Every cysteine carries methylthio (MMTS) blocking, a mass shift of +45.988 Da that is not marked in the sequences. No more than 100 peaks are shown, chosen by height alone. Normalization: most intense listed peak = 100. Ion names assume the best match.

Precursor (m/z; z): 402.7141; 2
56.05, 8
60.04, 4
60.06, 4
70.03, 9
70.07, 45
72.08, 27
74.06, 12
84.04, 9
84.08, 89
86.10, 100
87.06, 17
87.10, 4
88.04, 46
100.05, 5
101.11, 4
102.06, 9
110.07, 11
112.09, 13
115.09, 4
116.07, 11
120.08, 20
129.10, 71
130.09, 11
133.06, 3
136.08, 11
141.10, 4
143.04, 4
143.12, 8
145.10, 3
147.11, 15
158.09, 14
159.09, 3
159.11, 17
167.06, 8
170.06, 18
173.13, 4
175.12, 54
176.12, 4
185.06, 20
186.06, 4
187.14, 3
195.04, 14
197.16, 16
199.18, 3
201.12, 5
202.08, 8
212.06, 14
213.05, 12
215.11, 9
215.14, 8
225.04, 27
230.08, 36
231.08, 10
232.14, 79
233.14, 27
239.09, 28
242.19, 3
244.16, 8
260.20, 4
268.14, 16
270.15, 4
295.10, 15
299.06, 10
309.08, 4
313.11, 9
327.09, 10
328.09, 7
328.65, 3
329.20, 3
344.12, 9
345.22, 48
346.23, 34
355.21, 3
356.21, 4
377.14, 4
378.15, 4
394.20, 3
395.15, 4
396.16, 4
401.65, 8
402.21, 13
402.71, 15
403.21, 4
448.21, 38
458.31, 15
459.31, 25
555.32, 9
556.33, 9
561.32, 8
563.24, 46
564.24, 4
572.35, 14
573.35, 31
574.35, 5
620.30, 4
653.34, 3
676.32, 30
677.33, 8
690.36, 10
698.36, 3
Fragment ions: {"74.06": "imm(T)", "84.08": "imm(K-NH3)", "86.10": "imm(L/I)", "87.10": "imm(L/I) 13C", "88.04": "imm(D)", "101.11": "a1", "112.09": "imm(R-NH3)", "158.09": "y1-NH3", "175.12": "y1", "176.12": "y1 13C", "215.11": "y2-NH3", "232.14": "y2", "233.14": "y2 13C", "345.22": "y3", "394.20": "parent-NH3++", "402.71": "parent++", "676.32": "y6", "677.33": "y6 13C"}
Shortlist: {"KTDDLGR": "85%"}
PTMs: none
Calculated mass: 803.4137 Da
Precursor error: -0.1 ppm
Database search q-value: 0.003
Species: Homo sapiens
Observed mass: 803.414 Da
Residues the ladder does not order: T2-D4

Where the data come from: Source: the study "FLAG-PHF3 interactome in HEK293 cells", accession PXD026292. organism=Homo sapiens. Sample details: strain: HEK293T; material: cells (anti-FLAG immunoprecipitate); treatment: empty vector control; time: 48 h after transfection; extract: glycine eluate, trypsin digest. The peptides result from digestion with trypsin. Fragmentation: HCD; instrument: Q Exactive.